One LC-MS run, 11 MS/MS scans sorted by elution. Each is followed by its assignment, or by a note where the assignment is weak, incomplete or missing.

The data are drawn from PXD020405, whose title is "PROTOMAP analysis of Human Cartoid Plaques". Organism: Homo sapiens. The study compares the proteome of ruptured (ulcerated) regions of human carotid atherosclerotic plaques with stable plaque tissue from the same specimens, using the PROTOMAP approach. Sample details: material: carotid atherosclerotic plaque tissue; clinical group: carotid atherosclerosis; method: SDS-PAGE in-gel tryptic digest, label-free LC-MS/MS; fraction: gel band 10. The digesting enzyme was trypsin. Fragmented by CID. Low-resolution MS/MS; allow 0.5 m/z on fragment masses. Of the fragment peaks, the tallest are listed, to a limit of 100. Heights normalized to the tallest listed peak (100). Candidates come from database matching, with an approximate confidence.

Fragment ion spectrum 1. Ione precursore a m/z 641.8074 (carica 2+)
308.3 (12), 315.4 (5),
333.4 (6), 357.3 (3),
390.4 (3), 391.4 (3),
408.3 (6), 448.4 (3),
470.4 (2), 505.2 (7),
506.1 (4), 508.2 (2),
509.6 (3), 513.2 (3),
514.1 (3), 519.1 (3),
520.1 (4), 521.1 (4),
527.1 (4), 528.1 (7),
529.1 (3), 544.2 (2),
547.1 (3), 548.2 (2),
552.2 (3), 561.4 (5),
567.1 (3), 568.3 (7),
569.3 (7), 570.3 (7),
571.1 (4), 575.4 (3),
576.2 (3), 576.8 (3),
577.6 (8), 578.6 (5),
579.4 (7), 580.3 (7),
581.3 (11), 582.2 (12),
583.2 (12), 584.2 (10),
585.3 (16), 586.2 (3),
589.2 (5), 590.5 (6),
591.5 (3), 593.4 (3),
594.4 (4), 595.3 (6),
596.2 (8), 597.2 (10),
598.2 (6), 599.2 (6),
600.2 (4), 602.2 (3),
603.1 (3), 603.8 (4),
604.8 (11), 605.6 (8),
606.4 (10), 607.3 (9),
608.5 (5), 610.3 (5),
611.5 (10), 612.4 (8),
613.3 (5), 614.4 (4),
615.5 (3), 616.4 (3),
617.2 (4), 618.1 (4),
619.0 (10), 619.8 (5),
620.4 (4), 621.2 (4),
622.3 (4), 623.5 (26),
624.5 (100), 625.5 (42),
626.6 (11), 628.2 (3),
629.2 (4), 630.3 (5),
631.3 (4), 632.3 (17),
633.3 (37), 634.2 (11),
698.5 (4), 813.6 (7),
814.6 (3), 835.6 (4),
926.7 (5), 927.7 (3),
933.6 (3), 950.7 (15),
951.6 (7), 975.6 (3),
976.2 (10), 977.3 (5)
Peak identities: 561.4 (y4); 357.3 (b3); 470.4 (b4); 585.3 (b5); 950.7 (b8); 568.3 (b5-NH3); 586.2 (b5 iso1); 951.6 (b8 iso1)
Top candidate: NNQIDHIDE[+57.0215]K (prob. 35%) or other (prob. 65%)
Observed mass: 1281.600 Da

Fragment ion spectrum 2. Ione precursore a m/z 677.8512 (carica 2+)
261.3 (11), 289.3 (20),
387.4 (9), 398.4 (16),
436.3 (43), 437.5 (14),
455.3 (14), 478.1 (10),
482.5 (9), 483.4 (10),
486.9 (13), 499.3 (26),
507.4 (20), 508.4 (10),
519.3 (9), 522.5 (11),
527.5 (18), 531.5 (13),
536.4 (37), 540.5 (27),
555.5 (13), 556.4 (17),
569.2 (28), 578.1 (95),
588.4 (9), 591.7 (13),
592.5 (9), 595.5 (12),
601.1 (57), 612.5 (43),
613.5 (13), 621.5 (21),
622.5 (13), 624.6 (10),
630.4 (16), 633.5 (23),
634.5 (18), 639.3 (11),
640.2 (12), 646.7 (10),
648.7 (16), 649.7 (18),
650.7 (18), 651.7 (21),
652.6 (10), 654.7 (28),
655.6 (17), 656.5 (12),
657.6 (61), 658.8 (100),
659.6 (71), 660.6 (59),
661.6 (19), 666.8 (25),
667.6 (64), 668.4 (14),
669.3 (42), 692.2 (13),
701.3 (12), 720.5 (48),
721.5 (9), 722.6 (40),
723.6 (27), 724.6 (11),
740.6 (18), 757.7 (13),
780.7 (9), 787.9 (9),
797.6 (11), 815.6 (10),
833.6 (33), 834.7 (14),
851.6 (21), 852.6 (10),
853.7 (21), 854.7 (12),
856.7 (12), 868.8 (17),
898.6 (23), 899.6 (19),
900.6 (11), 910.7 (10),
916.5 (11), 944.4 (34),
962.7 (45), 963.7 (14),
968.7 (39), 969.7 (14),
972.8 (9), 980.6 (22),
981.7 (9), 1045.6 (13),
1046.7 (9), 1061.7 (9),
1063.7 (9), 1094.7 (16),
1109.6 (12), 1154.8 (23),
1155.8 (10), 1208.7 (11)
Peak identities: 261.3 (y2); 398.4 (y3); 499.3 (y4); 612.5 (y5); 740.6 (y6); 853.7 (y7); 968.7 (y8); 1154.8 (y9); 578.1 (y9++); 387.4 (b3); 1094.7 (b9); 1208.7 (b10); 669.3 (p-H2O++); 613.5 (y5 iso1); 854.7 (y7 iso1); 969.7 (y8 iso1); 1155.8 (y9 iso1)
Top candidate: SLE[+57.0215]DLQLTHNK (prob. 70%) or other (prob. 30%)
Observed mass: 1353.688 Da

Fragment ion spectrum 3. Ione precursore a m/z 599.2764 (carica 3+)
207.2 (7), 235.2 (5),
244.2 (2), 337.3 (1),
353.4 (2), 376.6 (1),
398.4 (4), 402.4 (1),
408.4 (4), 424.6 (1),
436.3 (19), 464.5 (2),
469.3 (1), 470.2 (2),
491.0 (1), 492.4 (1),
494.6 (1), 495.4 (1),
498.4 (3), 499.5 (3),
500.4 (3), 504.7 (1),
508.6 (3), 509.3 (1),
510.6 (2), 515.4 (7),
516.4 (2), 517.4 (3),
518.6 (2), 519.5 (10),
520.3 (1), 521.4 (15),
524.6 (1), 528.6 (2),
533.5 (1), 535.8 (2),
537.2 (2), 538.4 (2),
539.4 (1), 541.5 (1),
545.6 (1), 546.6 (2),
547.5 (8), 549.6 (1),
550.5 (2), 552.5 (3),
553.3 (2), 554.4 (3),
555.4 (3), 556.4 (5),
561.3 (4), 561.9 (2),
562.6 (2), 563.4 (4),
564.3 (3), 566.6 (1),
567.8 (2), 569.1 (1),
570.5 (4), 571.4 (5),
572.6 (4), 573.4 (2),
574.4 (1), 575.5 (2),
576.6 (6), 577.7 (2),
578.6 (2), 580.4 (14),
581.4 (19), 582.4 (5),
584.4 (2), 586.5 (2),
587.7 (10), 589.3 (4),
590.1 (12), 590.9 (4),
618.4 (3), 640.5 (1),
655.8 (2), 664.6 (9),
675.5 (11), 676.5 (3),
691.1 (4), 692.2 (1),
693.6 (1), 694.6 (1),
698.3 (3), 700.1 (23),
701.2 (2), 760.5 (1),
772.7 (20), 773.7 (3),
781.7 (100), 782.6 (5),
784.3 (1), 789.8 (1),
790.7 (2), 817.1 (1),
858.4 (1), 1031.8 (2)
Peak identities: 517.4 (y4); 618.4 (y5); 675.5 (y6); 664.6 (y11++); 700.1 (y12++); 781.7 (y13++); 521.4 (y13+++); 398.4 (b3); 561.3 (b9++); 590.1 (b10++); 207.2 (a2); 772.7 (y13-H2O++ or y13-NH3++); 676.5 (y6 iso1)
Top candidate: SFYANNHC[+71.0371]IGTDLNR (prob. 70%) or other (prob. 30%)
Observed mass: 1794.807 Da

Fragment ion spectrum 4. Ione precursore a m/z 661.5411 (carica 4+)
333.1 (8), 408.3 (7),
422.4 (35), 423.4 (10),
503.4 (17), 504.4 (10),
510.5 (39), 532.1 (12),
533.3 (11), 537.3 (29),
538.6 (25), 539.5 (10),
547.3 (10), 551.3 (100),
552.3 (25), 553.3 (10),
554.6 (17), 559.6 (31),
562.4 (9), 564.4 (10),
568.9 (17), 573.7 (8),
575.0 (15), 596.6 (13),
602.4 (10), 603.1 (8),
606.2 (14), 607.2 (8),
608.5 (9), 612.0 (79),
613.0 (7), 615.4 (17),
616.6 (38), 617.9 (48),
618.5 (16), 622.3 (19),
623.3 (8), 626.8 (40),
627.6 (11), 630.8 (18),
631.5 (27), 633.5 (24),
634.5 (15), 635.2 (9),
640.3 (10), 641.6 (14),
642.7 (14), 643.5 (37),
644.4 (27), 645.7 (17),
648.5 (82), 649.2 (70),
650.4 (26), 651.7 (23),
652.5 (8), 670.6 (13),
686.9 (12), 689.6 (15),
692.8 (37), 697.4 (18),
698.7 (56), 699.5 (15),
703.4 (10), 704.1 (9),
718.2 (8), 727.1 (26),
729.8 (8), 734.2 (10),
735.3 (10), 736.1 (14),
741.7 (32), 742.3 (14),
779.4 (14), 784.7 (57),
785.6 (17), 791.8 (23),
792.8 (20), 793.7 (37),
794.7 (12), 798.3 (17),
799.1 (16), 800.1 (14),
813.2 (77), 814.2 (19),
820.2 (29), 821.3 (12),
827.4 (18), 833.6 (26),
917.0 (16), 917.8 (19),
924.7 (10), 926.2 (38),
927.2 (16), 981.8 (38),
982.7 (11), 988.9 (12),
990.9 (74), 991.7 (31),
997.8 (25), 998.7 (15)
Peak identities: 422.4 (y3); 551.3 (y4); 333.1 (y5++); 793.7 (y6); 510.5 (y8++); 626.8 (b11++); 670.6 (b12++); 727.1 (b13++); 784.7 (b14++); 813.2 (b15++); 926.2 (b17++); 990.9 (b18++); 698.7 (b19+++); 741.7 (b20+++); 602.4 (b6-H2O); 617.9 (b17+++ or b11-H2O++); 423.4 (y3 iso1); 552.3 (y4 iso1); 794.7 (y6 iso1)
Top candidate: DKATFGC[+57.0215]HDGYSLDGPEEIEC[+71.0371]TK (prob. 85%) or other (prob. 15%)
Molecular formula: C111H167N29O42S2; Calculated monoisotopic mass: 2642.1265 Da; Bond coverage: 9 of 22; Organism: Homo sapiens; Observed mass: 2642.135 Da; Residues whose order the peaks leave open: D1-Y11, P16-E17, C21-K23

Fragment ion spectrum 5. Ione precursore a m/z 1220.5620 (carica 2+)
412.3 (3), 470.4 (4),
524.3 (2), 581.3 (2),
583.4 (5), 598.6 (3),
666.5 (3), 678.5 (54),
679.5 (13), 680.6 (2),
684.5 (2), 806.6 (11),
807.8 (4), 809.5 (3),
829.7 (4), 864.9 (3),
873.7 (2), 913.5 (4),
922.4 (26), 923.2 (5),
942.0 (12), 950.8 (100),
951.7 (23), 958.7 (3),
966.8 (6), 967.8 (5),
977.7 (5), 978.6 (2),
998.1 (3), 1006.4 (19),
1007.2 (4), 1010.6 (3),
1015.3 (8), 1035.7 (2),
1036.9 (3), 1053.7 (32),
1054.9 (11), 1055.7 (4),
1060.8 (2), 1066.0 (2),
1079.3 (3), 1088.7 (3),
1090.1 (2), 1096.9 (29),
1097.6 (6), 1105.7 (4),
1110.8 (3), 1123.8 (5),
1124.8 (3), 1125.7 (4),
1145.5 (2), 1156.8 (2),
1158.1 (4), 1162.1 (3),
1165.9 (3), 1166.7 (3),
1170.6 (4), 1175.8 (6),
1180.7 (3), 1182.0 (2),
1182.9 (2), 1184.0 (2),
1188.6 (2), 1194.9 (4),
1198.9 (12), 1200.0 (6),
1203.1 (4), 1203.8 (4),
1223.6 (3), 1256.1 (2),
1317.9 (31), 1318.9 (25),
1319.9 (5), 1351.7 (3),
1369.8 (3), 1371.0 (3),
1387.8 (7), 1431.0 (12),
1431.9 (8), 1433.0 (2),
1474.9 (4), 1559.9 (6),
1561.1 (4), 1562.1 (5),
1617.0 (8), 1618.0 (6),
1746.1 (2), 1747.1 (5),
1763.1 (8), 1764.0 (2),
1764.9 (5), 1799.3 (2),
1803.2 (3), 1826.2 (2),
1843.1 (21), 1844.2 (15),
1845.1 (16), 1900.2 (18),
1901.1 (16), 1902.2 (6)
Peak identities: 678.5 (y6); 806.6 (y7); 966.8 (y8); 1053.7 (y9); 1317.9 (y11); 1431.0 (y12); 1559.9 (y13); 1803.2 (y15); 1900.2 (y16); 950.8 (y16++); 1096.9 (y18++); 412.3 (b3); 1010.6 (b8); 1123.8 (b9); 1387.8 (b11); 1474.9 (b12); 1763.1 (b14); 1035.7 (y9-H2O); 1198.9 (y10-H2O); 1006.4 (y17-H2O++); 1105.7 (b9-H2O); 1369.8 (b11-H2O); 1617.0 (b13-H2O); 1843.1 (b15-NH3); 679.5 (y6 iso1); 807.8 (y7 iso1); 1054.9 (y9 iso1); 1124.8 (b9 iso1); 1200.0 (y10-H2O iso1); 1318.9 (y11 iso1); 1371.0 (b11-H2O iso1); 1431.9 (y12 iso1); 1561.1 (y13 iso1); 1618.0 (b13-H2O iso1); 1764.0 (b14 iso1); 1844.2 (b15-NH3 iso1); 1901.1 (y16 iso1)
Top candidate: TFYEPGE[+57.0215]EITYSC[+57.0215]KPGYVSR (prob. 35%) or TFYE[+57.0215]PGEEITYSC[+57.0215]KPGYVSR (prob. 20%) or TFYEPGEE[+57.0215]ITYSC[+57.0215]KPGYVSR (prob. 20%) or other (prob. 25%)
Too few site-determining ions to place the modification firmly.
Observed mass: 2439.109 Da

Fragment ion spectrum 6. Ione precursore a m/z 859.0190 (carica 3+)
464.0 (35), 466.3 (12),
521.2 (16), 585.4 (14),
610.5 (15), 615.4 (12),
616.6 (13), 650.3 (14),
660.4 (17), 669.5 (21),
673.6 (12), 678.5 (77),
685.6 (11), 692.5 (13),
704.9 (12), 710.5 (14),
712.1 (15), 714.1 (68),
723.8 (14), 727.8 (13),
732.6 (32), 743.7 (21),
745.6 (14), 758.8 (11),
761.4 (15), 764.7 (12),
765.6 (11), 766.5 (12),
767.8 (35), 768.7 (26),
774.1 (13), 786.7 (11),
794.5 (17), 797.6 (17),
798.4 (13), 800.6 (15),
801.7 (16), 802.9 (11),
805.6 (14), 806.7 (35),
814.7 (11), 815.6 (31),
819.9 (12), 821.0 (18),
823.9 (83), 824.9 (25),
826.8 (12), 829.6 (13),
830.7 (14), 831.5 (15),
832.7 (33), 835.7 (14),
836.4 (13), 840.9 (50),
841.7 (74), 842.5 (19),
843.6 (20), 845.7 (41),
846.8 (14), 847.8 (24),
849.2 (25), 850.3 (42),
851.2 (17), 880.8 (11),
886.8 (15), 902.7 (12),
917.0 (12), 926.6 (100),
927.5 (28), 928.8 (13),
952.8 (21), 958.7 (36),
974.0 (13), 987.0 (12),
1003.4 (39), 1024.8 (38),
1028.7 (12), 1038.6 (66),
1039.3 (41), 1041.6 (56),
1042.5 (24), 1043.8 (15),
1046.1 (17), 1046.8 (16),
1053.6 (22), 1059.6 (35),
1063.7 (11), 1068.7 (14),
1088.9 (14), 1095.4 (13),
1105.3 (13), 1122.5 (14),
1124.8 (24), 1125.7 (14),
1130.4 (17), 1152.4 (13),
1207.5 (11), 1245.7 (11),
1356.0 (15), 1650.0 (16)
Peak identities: none
Top candidate: unassigned
Observed mass: 2574.035 Da

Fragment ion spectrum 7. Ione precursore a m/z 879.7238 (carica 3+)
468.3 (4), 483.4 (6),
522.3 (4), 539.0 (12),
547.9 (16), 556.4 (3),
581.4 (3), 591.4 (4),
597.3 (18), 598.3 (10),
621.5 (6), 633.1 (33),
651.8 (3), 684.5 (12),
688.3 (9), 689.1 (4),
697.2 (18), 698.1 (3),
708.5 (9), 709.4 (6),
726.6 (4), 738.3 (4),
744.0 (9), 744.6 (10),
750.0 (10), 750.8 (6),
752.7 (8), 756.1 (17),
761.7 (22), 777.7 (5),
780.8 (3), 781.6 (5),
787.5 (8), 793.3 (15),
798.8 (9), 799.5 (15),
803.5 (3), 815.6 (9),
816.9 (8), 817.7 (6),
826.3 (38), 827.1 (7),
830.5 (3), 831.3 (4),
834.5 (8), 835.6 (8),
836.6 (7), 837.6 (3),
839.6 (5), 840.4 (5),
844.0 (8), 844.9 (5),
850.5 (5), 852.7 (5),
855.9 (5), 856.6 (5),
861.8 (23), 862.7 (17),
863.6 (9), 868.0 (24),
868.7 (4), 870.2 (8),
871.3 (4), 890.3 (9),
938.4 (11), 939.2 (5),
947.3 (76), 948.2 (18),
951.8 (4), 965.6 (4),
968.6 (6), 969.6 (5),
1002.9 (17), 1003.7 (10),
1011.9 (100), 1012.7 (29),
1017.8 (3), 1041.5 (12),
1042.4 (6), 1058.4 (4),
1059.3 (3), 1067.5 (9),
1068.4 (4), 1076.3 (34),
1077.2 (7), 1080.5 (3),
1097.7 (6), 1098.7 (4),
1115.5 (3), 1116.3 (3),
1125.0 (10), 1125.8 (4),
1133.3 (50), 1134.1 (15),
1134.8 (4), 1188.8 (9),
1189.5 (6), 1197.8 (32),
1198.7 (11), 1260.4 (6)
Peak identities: 522.3 (y4); 708.5 (y6); 547.9 (y9++); 633.1 (y11++); 826.3 (y14++); 890.3 (y15++); 947.3 (y16++); 1011.9 (y17++); 1076.3 (y18++); 1133.3 (y19++); 1197.8 (y20++); 1115.5 (b9); 597.3 (b5-H2O)
Top candidate: ELENEENQEEQ[+0.9840]GLEEKGEEFAR (prob. 80%) or other (prob. 20%)
Observed mass: 2636.150 Da

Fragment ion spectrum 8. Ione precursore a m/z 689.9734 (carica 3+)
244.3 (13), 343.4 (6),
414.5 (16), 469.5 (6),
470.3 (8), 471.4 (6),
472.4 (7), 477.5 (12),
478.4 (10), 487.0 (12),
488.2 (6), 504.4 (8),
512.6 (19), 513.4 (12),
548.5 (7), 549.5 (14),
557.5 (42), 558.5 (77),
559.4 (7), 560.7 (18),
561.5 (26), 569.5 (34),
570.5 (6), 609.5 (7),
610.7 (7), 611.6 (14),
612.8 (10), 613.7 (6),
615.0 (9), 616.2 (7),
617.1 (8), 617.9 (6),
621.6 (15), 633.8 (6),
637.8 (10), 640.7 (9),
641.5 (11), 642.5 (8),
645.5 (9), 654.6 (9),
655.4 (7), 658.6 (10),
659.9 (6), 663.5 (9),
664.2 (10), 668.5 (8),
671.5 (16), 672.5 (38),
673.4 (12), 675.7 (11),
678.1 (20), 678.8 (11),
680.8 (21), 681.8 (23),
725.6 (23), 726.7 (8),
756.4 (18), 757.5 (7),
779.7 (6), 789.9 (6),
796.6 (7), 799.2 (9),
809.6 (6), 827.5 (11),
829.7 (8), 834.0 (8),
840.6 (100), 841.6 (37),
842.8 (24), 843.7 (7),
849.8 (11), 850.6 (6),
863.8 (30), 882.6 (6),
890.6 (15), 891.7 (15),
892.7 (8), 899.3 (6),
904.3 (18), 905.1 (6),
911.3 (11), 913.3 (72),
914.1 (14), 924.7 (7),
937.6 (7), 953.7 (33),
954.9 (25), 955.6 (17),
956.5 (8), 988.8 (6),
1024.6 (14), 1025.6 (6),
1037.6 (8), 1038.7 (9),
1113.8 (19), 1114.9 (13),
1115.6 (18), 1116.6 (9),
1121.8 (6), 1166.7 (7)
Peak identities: 244.3 (y2); 343.4 (y3); 472.4 (y4); 668.5 (y6); 725.6 (y7); 840.6 (y8); 953.7 (y9); 477.5 (y9++); 1113.8 (y10); 557.5 (y10++); 621.6 (y11++); 829.7 (y15++); 911.3 (y16++); 641.5 (b5); 756.4 (b6); 827.5 (b7); 955.6 (b8); 1115.6 (b9); 558.5 (b9++); 615.0 (b10++); 672.5 (b11++); 799.2 (b14++); 863.8 (b15++); 913.3 (b16++); 548.5 (y10-H2O++); 937.6 (b8-H2O); 663.5 (b11-H2O++); 726.7 (y7 iso1); 757.5 (b6 iso1); 841.6 (y8 iso1); 956.5 (b8 iso1); 1114.9 (y10 iso1); 1116.6 (b9 iso1)
Top candidate: C[+57.0215]SYTEDAQC[+57.0215]IDGT[-18.0106]IEVPK (prob. 65%) or C[+57.0215]SYTEDAQC[+57.0215]IDGTIE[-18.0106]VPK (prob. 15%) or C[+57.0215]SYTEDAQC[+57.0215]ID[-18.0106]GTIEVPK (prob. 10%) or other (prob. 10%)
Too few site-determining ions to place the modification firmly.
Organism: Homo sapiens; Observed mass: 2066.898 Da

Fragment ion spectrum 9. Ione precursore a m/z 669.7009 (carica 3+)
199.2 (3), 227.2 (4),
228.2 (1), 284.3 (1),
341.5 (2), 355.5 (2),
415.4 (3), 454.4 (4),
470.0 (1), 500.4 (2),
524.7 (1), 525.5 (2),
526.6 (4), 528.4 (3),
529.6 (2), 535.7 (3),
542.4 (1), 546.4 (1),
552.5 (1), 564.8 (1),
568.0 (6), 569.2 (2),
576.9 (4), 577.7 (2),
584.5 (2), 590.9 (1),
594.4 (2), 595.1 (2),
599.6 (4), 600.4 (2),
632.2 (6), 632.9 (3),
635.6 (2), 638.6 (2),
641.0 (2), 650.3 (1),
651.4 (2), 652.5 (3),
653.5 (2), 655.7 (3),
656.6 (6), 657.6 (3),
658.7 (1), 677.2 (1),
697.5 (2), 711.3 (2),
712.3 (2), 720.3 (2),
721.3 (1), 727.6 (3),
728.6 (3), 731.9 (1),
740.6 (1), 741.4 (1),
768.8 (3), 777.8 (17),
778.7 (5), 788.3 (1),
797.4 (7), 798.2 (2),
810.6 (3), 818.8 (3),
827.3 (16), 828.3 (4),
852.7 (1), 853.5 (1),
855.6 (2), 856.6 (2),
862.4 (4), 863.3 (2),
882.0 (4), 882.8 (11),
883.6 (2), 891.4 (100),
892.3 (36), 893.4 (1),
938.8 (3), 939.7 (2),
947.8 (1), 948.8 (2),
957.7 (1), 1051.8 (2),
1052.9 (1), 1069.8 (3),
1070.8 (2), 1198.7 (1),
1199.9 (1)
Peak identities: 415.4 (y3); 528.4 (y4); 599.6 (y10++); 777.8 (y13++); 827.3 (y14++); 862.4 (y15++); 891.4 (y16++); 227.2 (b2); 454.4 (b5); 697.5 (b7); 810.6 (b8); 1051.8 (b10); 576.9 (b11++); 882.8 (y16-NH3++); 568.0 (b11-H2O++); 1052.9 (b10 iso1)
Top candidate: IIGAVDQIQLTQAQLE[-18.0106]ER (prob. 60%) or IIGAVDQIQLTQAQLEE[-18.0106]R (prob. 25%) or other (prob. 15%)
Too few site-determining ions to place the modification firmly.
Organism: Homo sapiens; Observed mass: 2006.081 Da

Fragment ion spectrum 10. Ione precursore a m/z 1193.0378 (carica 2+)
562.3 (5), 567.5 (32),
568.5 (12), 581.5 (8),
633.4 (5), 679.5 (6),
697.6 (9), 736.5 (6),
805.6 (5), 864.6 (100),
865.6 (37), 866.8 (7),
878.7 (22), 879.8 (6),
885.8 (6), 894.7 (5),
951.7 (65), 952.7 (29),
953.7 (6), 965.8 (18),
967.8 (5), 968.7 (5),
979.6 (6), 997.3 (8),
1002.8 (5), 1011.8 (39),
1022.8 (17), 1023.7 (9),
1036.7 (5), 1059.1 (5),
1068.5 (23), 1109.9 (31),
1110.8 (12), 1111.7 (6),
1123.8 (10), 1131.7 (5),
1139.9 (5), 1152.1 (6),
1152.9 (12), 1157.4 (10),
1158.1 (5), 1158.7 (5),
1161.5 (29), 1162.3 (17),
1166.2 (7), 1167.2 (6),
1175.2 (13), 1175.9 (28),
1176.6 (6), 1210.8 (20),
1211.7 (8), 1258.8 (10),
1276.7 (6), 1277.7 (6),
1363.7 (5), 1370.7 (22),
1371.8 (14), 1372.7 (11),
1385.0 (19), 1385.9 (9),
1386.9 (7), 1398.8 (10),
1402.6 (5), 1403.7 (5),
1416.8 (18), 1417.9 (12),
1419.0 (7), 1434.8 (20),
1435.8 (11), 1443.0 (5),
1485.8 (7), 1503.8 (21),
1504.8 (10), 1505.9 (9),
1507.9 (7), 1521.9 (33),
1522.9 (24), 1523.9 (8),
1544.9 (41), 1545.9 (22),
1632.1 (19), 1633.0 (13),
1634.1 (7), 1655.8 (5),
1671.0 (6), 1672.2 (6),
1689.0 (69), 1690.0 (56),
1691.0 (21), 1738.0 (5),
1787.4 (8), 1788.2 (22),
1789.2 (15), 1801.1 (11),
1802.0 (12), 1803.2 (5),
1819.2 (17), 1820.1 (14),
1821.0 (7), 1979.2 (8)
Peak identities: 567.5 (y4); 864.6 (y7); 951.7 (y8); 1022.8 (y9); 1109.9 (y10); 1210.8 (y11); 1370.7 (y12); 1544.9 (y13); 1632.1 (y14); 1689.0 (y15); 1788.2 (y16); 894.7 (y16++); 1011.8 (y18++); 1068.5 (y19++); 697.6 (b6); 1175.9 (b10); 1276.7 (b11); 1363.7 (b12); 1434.8 (b13); 1521.9 (b14); 1819.2 (b17); 1979.2 (b18); 1671.0 (y15-H2O); 679.5 (b6-H2O); 736.5 (b7-H2O); 1258.8 (b11-H2O); 1416.8 (b13-H2O); 1503.8 (b14-H2O); 1801.1 (b17-H2O); 568.5 (y4 iso1); 865.6 (y7 iso1); 952.7 (y8 iso1); 1023.7 (y9 iso1); 1110.8 (y10 iso1); 1211.7 (y11 iso1); 1371.8 (y12 iso1); 1417.9 (b13-H2O iso1); 1435.8 (b13 iso1); 1504.8 (b14-H2O iso1); 1522.9 (b14 iso1); 1545.9 (y13 iso1); 1633.0 (y14 iso1); 1672.2 (y15-H2O iso1); 1690.0 (y15 iso1); 1789.2 (y16 iso1); 1802.0 (b17-H2O iso1); 1820.1 (b17 iso1)
Top candidate: SYLSM[+15.9949]VGSC[+71.0371]C[+57.0215]TSASPTVC[+57.0215]FLK (prob. 90%)
Molecular formula: C100H161N25O34S4; Calculated monoisotopic mass: 2384.0521 Da; Bond coverage: 14 of 20; Organism: Homo sapiens; Observed mass: 2384.061 Da; Residues whose order the peaks leave open: S1-Y2, S4-M5, P15-V17, F19-K21

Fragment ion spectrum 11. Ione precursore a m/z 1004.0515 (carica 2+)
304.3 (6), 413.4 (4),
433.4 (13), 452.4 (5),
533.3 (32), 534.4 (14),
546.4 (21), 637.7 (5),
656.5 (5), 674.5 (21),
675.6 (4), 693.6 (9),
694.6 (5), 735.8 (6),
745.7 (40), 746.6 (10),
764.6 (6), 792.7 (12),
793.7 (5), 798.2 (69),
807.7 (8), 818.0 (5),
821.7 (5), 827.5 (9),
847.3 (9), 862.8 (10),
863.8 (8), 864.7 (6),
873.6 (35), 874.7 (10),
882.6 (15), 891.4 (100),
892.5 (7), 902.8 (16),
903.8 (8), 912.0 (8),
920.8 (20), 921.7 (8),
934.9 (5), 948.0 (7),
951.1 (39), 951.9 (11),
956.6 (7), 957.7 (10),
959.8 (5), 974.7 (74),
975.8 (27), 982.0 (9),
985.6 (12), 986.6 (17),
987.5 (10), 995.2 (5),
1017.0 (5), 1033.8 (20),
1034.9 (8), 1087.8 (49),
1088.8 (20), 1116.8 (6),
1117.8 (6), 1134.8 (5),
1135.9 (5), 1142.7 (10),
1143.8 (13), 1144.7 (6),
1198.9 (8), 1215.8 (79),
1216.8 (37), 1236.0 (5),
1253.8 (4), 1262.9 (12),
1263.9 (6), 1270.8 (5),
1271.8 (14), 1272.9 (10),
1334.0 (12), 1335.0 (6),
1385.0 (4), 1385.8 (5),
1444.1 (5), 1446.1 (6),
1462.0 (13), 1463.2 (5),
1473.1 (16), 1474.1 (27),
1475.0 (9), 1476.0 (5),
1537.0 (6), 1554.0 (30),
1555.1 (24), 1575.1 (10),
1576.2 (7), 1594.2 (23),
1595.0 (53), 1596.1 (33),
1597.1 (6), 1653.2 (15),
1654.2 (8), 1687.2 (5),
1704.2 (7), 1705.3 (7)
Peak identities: 304.3 (y2); 433.4 (y3); 546.4 (y4); 674.5 (y5); 745.7 (y6); 873.6 (y7); 974.7 (y8); 1087.8 (y9); 1215.8 (y10); 1554.0 (y13); 862.8 (y15++); 891.4 (y16++); 792.7 (b8); 920.8 (b9); 1033.8 (b10); 1134.8 (b11); 1262.9 (b12); 1334.0 (b13); 1462.0 (b14); 1575.1 (b15); 1704.2 (b16); 656.5 (y5-H2O); 957.7 (y8-NH3); 1198.9 (y10-NH3); 1537.0 (y13-NH3); 902.8 (b9-H2O); 1116.8 (b11-H2O); 1117.8 (b11-NH3); 1444.1 (b14-H2O); 1687.2 (b16-NH3); 764.6 (a8); 675.6 (y5 iso1); 746.6 (y6 iso1); 793.7 (b8 iso1); 874.7 (y7 iso1); 903.8 (b9-H2O iso1); 921.7 (b9 iso1); 975.8 (y8 iso1); 1034.9 (b10 iso1); 1088.8 (y9 iso1); 1216.8 (y10 iso1); 1263.9 (b12 iso1); 1335.0 (b13 iso1); 1463.2 (b14 iso1); 1555.1 (y13 iso1); 1576.2 (b15 iso1); 1705.3 (b16 iso1)
Top candidate: IIGAVD[-18.0106]QIQLTQAQLEER (prob. 90%)
Molecular formula: C87H147N25O29; Calculated monoisotopic mass: 2006.0797 Da; Bond coverage: 12 of 17; Organism: Homo sapiens; Observed mass: 2006.088 Da; Residues whose order the peaks leave open: A4-V5, D6-I8, E17-R18